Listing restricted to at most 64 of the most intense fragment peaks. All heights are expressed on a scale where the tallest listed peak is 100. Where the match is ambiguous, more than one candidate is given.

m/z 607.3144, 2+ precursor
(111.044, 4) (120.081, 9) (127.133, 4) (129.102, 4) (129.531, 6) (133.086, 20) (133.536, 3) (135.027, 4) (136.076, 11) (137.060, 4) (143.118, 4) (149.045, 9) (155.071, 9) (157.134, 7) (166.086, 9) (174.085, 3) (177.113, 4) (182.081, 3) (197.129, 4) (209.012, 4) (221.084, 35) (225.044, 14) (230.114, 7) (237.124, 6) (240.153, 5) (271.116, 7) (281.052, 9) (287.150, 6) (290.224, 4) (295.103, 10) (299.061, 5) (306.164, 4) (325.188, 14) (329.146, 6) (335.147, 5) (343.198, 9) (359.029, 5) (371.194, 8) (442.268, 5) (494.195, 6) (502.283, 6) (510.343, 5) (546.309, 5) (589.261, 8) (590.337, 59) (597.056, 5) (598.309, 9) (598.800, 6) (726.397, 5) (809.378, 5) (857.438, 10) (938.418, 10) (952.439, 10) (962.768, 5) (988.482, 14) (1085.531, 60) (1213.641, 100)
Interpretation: KPMMKEFRF (confident, 99%)
PTMs: none
Monoisotopic mass: 1212.6148 Da
Mass error: -0.4 ppm
Bonds covered: 6 of 8
Residues whose order the peaks leave open: E6-R8
Ions assigned:
immonium F: 120.081
y(1): 166.086
y(4): 598.309
precursor-NH3++: 598.800
y(5): 726.397
y(6): 857.438
y(7): 988.482
y(8): 1085.531

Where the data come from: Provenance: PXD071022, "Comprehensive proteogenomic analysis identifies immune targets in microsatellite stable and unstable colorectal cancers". The biological source of the sample is Homo sapiens. Frozen tumour tissue was homogenised and lysed in CHAPS. MHC I complexes were immunoprecipitated with W6/32, eluted with acid and peptides desalted on C18 stage tips. Runs used a nanoLC Aurora 25 cm C18 column with a 106 min gradient on an Orbitrap Ascend in DDA mode. Experimental condition: material: primary tumor tissue (rectum); clinical group: rectum adenocarcinoma; extract: HLA class I peptides (W6/32 immunoprecipitation). Protease treatment was omitted before the peptides were measured. Note that the instrument was Orbitrap Ascend.